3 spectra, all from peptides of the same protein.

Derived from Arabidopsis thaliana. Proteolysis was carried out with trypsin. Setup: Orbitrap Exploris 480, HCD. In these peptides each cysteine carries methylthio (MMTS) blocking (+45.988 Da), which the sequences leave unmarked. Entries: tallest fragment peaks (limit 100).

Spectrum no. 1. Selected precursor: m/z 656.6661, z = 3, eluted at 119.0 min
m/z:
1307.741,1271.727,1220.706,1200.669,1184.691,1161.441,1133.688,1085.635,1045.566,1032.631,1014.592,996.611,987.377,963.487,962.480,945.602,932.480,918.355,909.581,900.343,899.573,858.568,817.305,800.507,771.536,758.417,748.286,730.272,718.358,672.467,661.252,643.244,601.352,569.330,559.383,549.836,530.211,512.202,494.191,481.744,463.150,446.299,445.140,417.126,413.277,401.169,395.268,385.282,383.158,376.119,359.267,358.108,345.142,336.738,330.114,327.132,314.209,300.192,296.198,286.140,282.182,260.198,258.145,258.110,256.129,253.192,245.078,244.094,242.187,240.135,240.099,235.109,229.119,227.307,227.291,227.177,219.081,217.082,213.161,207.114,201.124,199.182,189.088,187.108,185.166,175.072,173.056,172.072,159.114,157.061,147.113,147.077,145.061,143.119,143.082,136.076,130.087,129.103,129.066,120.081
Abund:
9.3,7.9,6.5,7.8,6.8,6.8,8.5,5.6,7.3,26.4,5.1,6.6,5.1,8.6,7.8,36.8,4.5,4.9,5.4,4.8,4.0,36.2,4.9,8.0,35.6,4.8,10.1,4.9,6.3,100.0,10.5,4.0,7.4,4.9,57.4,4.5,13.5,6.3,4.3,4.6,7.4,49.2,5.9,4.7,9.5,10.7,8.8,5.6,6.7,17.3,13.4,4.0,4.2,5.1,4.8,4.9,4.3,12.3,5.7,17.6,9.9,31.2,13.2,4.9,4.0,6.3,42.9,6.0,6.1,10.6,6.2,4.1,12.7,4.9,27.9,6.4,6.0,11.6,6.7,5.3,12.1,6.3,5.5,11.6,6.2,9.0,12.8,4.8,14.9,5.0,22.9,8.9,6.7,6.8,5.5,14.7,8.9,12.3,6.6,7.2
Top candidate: DGIDEMSSTSSSVLLSVLK 0.99
Marked peaks: 147.113 (y1), 260.198 (y2), 359.267 (y3), 446.299 (y4), 559.383 (y5), 672.467 (y6), 336.738 (y6^2), 771.536 (y7), 858.568 (y8), 945.602 (y9), 1032.631 (y10), 1133.688 (y11), 1220.706 (y12), 1307.741 (y13), 173.056 (b2), 286.140 (b3), 401.169 (b4), 530.211 (b5), 661.252 (b6), 748.286 (b7), 129.103 (y1-H2O), 130.087 (y1-NH3), 242.187 (y2-H2O), 383.158 (b4-H2O), 512.202 (b5-H2O), 643.244 (b6-H2O), 730.272 (b7-H2O), 817.305 (b8-H2O), 918.355 (b9-H2O), 145.061 (a2), 258.145 (a3), 147.077 (int. SS-CO), 157.061 (int. SS-H2O), 159.114 (int. SV-CO), 175.072 (int. SS), 185.166 (int. VL-CO), 187.108 (int. SV), 189.088 (int. ST), 199.182 (int. LL-CO), 201.124 (int. LS), 213.161 (int. VL), 217.082 (int. DE-CO), 219.081 (int. MS), 227.177 (int. LL), 229.119 (int. ID), 245.078 (int. DE), 282.182 (int. SVL-H2O), 296.198 (int. LLS-H2O), 300.192 (int. SVL), 314.209 (int. LLS), 358.108 (int. DEM-H2O), 376.119 (int. DEM), 413.277 (int. SVLL), 463.150 (int. DEMS)

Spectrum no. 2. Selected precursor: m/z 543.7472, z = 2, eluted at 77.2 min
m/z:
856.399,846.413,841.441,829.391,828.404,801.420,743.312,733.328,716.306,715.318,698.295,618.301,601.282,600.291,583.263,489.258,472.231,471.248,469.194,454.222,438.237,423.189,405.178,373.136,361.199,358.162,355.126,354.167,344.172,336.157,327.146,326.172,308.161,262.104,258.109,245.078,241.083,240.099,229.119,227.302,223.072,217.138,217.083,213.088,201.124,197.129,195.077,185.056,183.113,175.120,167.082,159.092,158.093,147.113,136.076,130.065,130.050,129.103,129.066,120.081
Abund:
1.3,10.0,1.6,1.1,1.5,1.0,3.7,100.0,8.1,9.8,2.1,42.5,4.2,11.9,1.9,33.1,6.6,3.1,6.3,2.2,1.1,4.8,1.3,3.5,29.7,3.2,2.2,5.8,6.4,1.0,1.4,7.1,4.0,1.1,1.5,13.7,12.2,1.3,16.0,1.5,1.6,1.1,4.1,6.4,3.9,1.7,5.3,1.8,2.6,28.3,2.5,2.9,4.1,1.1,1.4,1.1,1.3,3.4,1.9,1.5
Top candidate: [Gln->pyro-Glu]-QEIDEQWR 0.99
Marked peaks: 175.120 (y1), 361.199 (y2), 489.258 (y3), 618.301 (y4), 733.328 (y5), 846.413 (y6), 241.083 (b2), 354.167 (b3), 469.194 (b4), 158.093 (y1-NH3), 344.172 (y2-NH3), 471.248 (y3-H2O), 472.231 (y3-NH3), 600.291 (y4-H2O), 715.318 (y5-H2O), 716.306 (y5-NH3), 358.162 (y5-H2O^2), 828.404 (y6-H2O), 829.391 (y6-NH3), 223.072 (b2-H2O), 336.157 (b3-H2O), 213.088 (a2), 326.172 (a3), 201.124 (int. ID-CO), 217.083 (int. DE-CO), 229.119 (int. ID), 240.099 (int. EQ-H2O), 245.078 (int. DE), 258.109 (int. EQ), 355.126 (int. DEQ-H2O), 373.136 (int. DEQ), 159.092 (imm W)

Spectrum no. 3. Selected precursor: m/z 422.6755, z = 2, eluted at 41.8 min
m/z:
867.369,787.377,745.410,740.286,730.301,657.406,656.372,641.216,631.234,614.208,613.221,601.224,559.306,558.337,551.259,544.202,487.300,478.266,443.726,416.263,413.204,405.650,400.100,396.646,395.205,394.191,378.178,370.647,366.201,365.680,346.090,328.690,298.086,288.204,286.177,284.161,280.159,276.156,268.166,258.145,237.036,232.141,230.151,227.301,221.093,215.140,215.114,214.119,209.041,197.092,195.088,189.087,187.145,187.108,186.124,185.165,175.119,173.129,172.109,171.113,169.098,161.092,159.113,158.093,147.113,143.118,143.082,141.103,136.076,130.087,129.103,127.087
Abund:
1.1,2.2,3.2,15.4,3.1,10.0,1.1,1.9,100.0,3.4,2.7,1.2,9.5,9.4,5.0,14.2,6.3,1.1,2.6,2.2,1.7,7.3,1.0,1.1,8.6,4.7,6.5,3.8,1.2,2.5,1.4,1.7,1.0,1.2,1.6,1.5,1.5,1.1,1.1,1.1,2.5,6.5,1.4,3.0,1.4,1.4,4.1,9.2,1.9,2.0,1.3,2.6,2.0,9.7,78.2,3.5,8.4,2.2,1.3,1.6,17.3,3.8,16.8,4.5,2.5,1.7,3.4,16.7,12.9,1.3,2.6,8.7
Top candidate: NVSCYGR 0.99
Marked peaks: 175.119 (y1), 232.141 (y2), 395.205 (y3), 544.202 (y4), 631.234 (y5), 730.301 (y6), 214.119 (b2), 158.093 (y1-NH3), 215.114 (y2-NH3), 378.178 (y3-NH3), 614.208 (y5-NH3), 197.092 (b2-NH3), 186.124 (a2), 159.113 (int. VS-CO), 169.098 (int. VS-H2O), 187.108 (int. VS), 209.041 (int. SC-CO), 221.093 (int. YG), 237.036 (int. SC), 400.100 (int. SCY), 136.076 (imm Y)

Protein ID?
Sucrose-phosphate synthase 1 (SPS1, Q94BT0).

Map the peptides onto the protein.
QEIDEQWR (389-396), NVSCYGR (416-422), DGIDEMSSTSSSVLLSVLK (518-536).

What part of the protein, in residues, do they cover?
Of the 1043 residues in the protein, the peptides cover 34, or 3%.